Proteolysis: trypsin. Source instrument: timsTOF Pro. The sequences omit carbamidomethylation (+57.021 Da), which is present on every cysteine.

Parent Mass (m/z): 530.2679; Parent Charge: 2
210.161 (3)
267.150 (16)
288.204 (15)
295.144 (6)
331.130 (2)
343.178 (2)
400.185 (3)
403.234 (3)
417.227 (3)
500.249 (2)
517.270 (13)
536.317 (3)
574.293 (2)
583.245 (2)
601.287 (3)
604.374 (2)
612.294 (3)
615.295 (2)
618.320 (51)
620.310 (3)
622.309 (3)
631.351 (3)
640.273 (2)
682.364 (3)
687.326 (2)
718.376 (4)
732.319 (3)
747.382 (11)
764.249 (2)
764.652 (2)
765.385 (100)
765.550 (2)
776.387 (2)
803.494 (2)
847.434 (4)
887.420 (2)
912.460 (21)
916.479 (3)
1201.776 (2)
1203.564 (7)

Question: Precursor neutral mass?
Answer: 1058.521 Da, found by subtracting 1.00728 from the m/z and multiplying the difference by 2.

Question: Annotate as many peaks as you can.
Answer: 288.204 -> y2; 403.234 -> y3; 517.270 -> y4; 618.320 -> y5; 765.385 -> y6; 912.460 -> y7; 295.144 -> b2; 500.249 -> y4-NH3; 601.287 -> y5-NH3; 747.382 -> y6-H2O; 640.273 -> b5-NH3; 267.150 -> a2

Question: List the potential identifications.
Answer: FFFTNDLR, 0.99

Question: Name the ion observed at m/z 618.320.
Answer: The peak at m/z 618.320 is y5: the last 5 residues (TNDLR), charge 1+.

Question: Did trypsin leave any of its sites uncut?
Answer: It has none.

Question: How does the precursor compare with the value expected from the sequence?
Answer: The theoretical value, m/z 530.2665, yields a relative error of +2.6 ppm.